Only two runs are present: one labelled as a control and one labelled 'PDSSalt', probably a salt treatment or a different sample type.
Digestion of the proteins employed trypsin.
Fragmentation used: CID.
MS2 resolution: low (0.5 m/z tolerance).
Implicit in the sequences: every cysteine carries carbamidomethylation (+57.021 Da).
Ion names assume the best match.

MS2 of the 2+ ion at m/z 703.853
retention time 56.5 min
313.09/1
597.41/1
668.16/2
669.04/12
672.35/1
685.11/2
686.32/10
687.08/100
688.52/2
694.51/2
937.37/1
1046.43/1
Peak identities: b9 (937.37)
Best hit: AFAACDVSDPLLK
Match confidence: 90%
PTMs: only the fixed ones
Chemical formula: C62H99N15O20S
Matched intensity: 1%
Residues whose order the peaks leave open: A1-D9, P10-K13